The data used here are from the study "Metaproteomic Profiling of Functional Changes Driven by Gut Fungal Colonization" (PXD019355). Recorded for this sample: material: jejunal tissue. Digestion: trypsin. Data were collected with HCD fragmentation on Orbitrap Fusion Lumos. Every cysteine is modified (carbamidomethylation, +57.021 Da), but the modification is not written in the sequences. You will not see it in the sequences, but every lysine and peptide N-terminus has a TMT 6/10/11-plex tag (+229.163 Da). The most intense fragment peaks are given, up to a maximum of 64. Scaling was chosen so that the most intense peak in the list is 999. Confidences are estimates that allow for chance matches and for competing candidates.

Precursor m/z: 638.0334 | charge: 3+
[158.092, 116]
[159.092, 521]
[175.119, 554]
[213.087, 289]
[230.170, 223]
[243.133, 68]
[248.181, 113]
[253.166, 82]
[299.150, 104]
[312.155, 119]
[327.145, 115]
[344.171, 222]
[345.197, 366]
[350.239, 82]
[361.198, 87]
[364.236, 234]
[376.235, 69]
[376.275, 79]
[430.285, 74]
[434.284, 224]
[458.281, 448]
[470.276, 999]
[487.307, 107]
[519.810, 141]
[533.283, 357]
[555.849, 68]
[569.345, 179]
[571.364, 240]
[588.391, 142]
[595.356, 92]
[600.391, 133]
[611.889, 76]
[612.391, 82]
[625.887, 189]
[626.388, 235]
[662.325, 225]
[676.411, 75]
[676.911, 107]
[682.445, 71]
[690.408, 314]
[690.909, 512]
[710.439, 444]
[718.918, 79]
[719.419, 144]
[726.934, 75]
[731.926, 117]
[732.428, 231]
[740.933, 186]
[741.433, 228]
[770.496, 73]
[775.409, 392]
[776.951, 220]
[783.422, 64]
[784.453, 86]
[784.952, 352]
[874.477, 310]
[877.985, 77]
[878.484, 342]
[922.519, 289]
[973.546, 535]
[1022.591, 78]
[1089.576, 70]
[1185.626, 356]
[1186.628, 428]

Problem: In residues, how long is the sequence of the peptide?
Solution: The peptide is 14 residues long.

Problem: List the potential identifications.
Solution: DLLRPDVVLETAWR
ID confidence: 99%

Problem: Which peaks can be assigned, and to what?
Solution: [(175.119, "y1"), (361.198, "y2"), (533.283, "y4"), (662.325, "y5"), (775.409, "y6"), (874.477, "y7"), (973.546, "y8"), (1185.626, "y10"), (784.453, "y13++"), (345.197, "b1"), (458.281, "b2"), (571.364, "b3"), (364.236, "b4++"), (470.276, "b6++"), (519.810, "b7++"), (569.345, "b8++"), (625.887, "b9++"), (690.408, "b10++"), (740.933, "b11++"), (158.092, "y1-NH3"), (344.171, "y2-NH3"), (710.439, "b4-NH3"), (922.519, "b6-NH3"), (731.926, "b11-H2O++"), (430.285, "a2"), (213.087, "PD internal"), (243.133, "LE internal"), (312.155, "PDV internal"), (159.092, "immonium W"), (230.170, "intact tag"), (626.388, "b9++ iso1"), (690.909, "b10++ iso1"), (741.433, "b11++ iso1"), (1186.628, "y10 iso1")]

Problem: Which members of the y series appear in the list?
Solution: y1, y2, y4, y5, y6, y7, y8, y10 and y13.

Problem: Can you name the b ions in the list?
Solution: b1, b2, b3, b4, b6, b7, b8, b9, b10 and b11.

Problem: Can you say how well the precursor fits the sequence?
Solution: m/z calculated: 638.0333. Resulting error: +0.1 ppm.

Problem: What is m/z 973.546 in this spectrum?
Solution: That peak, m/z 973.546, is y8: the last 8 residues (VVLETAWR), charge 1+.